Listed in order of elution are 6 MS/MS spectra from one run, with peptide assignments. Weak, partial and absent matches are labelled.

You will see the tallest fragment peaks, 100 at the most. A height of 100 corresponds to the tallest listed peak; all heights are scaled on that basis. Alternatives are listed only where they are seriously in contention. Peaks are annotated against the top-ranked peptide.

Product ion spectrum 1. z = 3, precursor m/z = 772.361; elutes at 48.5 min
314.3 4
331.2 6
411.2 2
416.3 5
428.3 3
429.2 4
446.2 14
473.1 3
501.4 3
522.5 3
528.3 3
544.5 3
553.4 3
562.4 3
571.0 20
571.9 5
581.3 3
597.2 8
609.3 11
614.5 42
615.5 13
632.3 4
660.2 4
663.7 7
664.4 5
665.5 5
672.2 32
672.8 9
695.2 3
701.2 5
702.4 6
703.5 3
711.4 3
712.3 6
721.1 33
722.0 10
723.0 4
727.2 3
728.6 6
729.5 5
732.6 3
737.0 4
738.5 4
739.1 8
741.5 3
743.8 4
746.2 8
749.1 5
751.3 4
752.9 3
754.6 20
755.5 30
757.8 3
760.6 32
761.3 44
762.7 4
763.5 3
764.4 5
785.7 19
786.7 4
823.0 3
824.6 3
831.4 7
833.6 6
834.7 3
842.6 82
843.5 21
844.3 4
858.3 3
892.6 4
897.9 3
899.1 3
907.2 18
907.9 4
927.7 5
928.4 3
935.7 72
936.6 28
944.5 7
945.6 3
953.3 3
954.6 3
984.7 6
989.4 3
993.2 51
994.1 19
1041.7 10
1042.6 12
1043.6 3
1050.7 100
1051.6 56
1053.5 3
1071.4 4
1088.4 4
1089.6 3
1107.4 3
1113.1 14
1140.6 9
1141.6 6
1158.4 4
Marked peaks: b3 at 331.2, b4 at 446.2, y4 at 501.4, y10++ at 571.0, y11++ at 614.5, b6 at 632.3, y6 at 702.4, y6 13C at 703.5, y13++ at 721.1, y20+++ at 739.1, b7 at 746.2, y14++ at 785.7, y7 at 831.4, y15++ at 842.6, y16++ at 907.2, y17++ at 935.7, y8 at 944.5, y8 13C at 945.6, b9 at 989.4, y18++ at 993.2, y19-H2O++ at 1041.7, y19++ at 1050.7, b10 at 1088.4, b10 13C at 1089.6, y10 at 1140.6, y10 13C at 1141.6
Proposed sequence: TNDN[+0.9840]GENENVSPVIESNPEKK
Match confidence: 0.98

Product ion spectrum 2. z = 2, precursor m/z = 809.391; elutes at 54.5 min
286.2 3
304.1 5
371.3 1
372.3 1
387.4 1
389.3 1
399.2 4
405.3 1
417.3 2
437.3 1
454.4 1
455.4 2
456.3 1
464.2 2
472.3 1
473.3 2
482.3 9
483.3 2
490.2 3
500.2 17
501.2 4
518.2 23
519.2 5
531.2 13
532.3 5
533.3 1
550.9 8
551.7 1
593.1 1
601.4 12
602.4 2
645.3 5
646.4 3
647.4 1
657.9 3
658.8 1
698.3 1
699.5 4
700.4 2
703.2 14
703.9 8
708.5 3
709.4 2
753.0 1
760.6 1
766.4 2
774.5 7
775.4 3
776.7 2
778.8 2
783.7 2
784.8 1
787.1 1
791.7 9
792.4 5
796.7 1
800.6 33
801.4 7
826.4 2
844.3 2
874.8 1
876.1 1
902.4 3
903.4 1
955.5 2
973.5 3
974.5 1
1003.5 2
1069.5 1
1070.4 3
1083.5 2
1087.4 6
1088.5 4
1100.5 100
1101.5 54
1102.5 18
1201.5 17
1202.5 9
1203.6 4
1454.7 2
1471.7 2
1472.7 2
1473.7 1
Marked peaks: b3 at 304.1, b4-H2O at 399.2, a5 at 490.2, b5-H2O at 500.2, b5 at 518.2, b5 13C at 519.2, y4 at 531.2, y4 13C at 532.3, y9++ at 550.9, y10++ at 601.4, y5 at 645.3, y5 13C at 646.4, y11++ at 657.9, y12++ at 708.5, y6 at 774.5, y6 13C at 775.4, p-H2O++ at 800.6, b8-H2O at 826.4, y7 at 902.4, y7 13C at 903.4, b9-H2O at 955.5, b9 at 973.5, b9 13C at 974.5, y8 at 1003.5, b10-NH3 at 1070.4, y9-NH3 at 1083.5, b10 at 1087.4, b10 13C at 1088.5, y9 at 1100.5, y9 13C at 1101.5, y10 at 1201.5, y10 13C at 1202.5, b13 at 1471.7, b13 13C at 1472.7
Proposed sequence: SDTLTPTQENPC[+71.0371]LK
Match confidence: 0.70

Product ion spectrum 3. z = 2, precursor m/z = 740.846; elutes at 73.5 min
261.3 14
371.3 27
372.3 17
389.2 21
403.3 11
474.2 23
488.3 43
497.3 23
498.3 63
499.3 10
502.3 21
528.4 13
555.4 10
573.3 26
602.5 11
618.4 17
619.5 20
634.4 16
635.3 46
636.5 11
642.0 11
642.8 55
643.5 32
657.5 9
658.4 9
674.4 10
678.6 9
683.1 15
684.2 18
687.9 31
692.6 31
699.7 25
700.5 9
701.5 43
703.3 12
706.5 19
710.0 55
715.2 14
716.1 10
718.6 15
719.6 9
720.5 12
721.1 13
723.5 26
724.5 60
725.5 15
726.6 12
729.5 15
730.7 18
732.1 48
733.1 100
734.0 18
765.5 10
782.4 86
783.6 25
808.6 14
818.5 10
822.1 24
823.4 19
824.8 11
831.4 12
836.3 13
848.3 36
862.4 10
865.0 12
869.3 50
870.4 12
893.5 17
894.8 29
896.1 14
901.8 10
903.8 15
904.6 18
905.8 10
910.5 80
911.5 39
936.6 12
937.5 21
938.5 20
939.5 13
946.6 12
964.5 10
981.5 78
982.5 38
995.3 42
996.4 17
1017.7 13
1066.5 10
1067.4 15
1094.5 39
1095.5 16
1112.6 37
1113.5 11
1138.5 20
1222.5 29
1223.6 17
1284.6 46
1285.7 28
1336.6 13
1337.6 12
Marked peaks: y3 at 403.3, y11++ at 618.4, y5 at 619.5, y7-NH3 at 862.4
Proposed sequence: MLVAEGMEESEVR at M+1
Match confidence: 0.45

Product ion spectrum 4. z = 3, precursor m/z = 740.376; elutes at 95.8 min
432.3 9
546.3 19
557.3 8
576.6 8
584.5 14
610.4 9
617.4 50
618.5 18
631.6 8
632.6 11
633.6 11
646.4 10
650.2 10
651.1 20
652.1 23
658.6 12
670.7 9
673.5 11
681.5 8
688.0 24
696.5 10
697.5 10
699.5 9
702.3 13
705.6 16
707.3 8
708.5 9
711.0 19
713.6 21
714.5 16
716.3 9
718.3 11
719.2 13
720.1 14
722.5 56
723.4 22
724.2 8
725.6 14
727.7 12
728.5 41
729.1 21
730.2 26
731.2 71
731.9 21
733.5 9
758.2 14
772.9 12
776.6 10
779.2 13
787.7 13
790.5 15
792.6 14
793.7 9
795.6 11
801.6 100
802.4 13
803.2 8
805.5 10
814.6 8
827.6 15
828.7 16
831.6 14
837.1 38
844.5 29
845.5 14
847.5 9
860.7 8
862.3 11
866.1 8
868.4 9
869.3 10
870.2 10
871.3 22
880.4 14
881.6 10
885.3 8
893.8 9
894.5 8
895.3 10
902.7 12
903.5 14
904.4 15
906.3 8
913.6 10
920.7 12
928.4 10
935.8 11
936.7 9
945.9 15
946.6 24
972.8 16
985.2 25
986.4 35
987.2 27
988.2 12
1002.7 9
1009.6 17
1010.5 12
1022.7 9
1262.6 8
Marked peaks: y4 at 432.3, y5 at 546.3, b5 at 557.3, y6 at 617.4, y6 13C at 618.5, b11++ at 631.6, y12++ at 658.6, b12++ at 688.0, y13++ at 722.5, b14++ at 801.6, y15++ at 831.6, b15++ at 837.1, y8 at 844.5, y8 13C at 845.5, b8 at 903.5, b19++ at 1022.7
Proposed sequence: ILNSEAFQTEQINIANGEAR at M+1
Match confidence: 0.90

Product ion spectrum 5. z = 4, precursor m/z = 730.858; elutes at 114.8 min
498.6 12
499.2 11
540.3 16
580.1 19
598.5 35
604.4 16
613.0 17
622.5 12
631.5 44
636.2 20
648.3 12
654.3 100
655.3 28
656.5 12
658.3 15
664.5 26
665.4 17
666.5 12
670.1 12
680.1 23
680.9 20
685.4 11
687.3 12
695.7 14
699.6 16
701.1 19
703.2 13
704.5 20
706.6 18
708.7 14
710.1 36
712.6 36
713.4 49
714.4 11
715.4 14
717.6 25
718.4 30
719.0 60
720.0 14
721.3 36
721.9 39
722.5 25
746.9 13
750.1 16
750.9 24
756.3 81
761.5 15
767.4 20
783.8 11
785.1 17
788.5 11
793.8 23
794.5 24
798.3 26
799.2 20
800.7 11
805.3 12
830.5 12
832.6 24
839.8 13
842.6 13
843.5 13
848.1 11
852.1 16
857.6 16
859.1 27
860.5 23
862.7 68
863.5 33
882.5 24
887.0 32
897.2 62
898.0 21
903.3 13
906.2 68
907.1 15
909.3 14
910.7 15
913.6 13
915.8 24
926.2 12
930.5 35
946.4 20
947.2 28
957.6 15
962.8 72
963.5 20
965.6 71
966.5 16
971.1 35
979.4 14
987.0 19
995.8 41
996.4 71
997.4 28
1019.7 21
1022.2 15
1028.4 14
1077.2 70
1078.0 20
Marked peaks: y4 at 540.3, y5 at 654.3, y5 13C at 655.3, b20+++ at 756.3, y6 at 767.4, b15++ at 862.7, y7 at 882.5, b23+++ at 887.0, b16++ at 906.2, b8 at 930.5, y16++ at 947.2, b17++ at 962.8, y17++ at 995.8, y8 at 996.4, y8 13C at 997.4, b18++ at 1019.7, b19++ at 1077.2
Proposed sequence: SVNEHFSEPVIKDLQSLNDINDYSR at M+1
Match confidence: 0.95

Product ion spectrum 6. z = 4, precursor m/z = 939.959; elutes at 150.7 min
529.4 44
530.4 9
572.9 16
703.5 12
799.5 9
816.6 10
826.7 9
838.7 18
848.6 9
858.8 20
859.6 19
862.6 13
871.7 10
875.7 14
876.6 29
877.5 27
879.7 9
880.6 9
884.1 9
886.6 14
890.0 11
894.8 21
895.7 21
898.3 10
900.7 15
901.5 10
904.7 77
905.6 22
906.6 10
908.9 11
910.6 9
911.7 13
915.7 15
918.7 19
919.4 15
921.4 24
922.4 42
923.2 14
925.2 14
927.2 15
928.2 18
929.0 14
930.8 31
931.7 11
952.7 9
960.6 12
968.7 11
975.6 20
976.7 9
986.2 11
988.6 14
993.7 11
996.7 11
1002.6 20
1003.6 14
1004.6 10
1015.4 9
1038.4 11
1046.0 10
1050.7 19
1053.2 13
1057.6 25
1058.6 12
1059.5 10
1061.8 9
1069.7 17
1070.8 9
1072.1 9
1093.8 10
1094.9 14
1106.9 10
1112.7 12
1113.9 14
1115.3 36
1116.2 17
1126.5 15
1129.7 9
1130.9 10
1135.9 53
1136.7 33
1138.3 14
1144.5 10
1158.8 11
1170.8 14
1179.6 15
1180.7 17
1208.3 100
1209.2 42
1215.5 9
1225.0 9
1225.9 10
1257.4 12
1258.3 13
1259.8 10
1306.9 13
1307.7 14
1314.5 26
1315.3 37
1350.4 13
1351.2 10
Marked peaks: y10++ at 529.4, b18++ or y9 at 960.6, y18++ at 975.6, y10 at 1057.6, y10 13C at 1058.6, y11 at 1144.5, b24++ at 1306.9, y12 at 1307.7, b25++ at 1350.4
Proposed sequence: VIDSFDGTTSLNEVQSILSSQNLYSPGPC[+57.0215]EPATTK at M+1
Match confidence: 0.45
Alternatives: VIDSFDGTTSLN[+0.9840]EVQSILSSQNLYSPGPC[+57.0215]EPATTK, probability 0.05
Deamidation and a 13C precursor both add about 1 Da.

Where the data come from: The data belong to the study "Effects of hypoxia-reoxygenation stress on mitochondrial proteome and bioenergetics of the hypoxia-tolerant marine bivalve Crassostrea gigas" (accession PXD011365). Derived from Magallana gigas. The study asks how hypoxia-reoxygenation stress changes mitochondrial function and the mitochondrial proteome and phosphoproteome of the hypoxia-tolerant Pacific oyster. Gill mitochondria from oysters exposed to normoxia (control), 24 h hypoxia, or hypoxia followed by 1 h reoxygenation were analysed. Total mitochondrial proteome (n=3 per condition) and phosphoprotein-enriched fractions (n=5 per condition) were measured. Enzymatic digestion was performed using trypsin. Spectra were acquired by CID fragmentation. Fragment masses are of low resolution, good to about 0.5 m/z.